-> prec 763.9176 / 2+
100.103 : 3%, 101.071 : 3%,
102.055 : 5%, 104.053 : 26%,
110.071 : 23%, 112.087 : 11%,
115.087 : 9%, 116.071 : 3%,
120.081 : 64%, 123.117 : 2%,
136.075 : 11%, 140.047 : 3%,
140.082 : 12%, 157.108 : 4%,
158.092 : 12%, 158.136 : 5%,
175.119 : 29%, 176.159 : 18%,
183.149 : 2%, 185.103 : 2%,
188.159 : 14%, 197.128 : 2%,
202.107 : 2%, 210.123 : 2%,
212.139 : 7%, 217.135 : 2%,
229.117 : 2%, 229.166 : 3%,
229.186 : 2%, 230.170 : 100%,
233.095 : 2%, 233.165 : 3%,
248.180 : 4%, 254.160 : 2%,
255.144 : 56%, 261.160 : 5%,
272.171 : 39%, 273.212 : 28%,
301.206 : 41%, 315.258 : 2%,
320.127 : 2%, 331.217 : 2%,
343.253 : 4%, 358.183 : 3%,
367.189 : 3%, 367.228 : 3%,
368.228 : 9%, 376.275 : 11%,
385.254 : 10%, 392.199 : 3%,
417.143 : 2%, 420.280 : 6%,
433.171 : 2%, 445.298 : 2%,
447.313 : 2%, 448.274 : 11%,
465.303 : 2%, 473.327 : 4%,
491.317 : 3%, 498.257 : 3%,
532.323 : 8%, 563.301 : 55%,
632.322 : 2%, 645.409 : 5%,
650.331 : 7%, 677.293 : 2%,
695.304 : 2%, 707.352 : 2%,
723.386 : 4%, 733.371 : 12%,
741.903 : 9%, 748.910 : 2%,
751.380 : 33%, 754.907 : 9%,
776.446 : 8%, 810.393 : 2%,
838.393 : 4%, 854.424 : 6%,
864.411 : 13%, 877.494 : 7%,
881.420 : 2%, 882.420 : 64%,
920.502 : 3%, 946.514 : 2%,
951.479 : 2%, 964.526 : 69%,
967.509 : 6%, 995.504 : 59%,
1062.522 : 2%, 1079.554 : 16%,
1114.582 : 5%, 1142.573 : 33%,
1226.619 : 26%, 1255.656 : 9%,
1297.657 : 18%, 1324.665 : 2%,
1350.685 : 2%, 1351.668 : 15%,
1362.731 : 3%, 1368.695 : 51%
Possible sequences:
1. (tmt)-AFDSTMLFLPR (99%)
Elemental formula: C68[13C]4H112N15[15N]O18S | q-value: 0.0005 | Neutral mass: 1525.821 Da | Stretches of unproven order: none
Explained peaks: 104.053 immonium M, 112.087 immonium R-NH3, 120.081 immonium F, 157.108 y1-H2O, 158.092 y1-NH3, 175.119 y1, 230.170 cleaved tag, 233.095 internal TM, 233.165 internal LF-CO, 254.160 y2-H2O, 255.144 y2-NH3, 261.160 internal LF, 272.171 y2, 273.212 a1, 301.206 b1, 320.127 internal STM, 368.228 y3-NH3, 385.254 y3, 392.199 internal MLF, 420.280 a2, 448.274 b2, 532.323 y4, 563.301 b3, 632.322 b4-H2O, 645.409 y5, 650.331 b4, 723.386 a5, 733.371 b5-H2O, 751.380 b5, 754.907 p-H2O++, 776.446 y6, 854.424 a6, 864.411 b6-H2O, 877.494 y7, 882.420 b6, 946.514 y8-H2O, 964.526 y8, 967.509 a7, 995.504 b7, 1062.522 y9-NH3, 1079.554 y9, 1114.582 a8, 1142.573 b8, 1226.619 y10, 1255.656 b9

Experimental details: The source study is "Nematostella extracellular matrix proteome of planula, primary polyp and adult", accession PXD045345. Sample source (organism): Nematostella vectensis. Recorded for this sample: material: decellularized mesoglea (extracellular matrix). Proteolytic enzyme: trypsin. Instrument: Q Exactive.